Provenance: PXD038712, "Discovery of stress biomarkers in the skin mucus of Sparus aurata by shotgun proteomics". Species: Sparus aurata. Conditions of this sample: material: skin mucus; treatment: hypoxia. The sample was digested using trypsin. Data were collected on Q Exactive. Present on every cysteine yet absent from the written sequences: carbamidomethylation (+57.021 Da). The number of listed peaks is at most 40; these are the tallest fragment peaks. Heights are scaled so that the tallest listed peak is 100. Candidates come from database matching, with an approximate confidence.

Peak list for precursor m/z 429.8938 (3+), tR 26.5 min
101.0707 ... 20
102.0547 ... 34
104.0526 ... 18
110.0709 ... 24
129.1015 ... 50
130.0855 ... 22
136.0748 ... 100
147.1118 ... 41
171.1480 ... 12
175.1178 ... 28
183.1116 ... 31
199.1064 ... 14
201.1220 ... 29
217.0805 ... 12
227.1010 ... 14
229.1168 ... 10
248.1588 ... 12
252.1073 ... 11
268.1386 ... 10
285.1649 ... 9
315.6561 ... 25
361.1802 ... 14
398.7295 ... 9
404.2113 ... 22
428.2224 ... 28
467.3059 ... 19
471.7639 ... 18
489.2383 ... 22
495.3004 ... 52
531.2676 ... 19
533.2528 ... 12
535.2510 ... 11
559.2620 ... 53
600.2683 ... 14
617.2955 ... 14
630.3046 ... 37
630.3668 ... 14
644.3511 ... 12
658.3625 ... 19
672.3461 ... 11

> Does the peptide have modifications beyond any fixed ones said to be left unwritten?
None.

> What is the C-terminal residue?
K = lysine.

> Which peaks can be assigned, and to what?
147.11 y1; 404.21 y4; 533.25 y5; 630.30 y6; 315.66 y6++; 285.16 b2; 495.30 b4; 658.36 b5; 129.10 y1-H2O; 130.09 y1-NH3; 268.14 b2-NH3; 101.07 a1; 467.31 a4; 630.37 a5; 199.11 internal PE-CO; 227.10 internal PE; 102.05 imm(E); 136.07 imm(Y)

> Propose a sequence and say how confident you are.
QRPLYPEAGEK (firm)
Apparently also in the isolation window: RAEAMLQQADR/3 at m/z 430.22, with 175.12 y1; 361.18 y3; 428.22 b4; 489.24 y4; 559.26 b5; 617.30 y5; 672.35 b6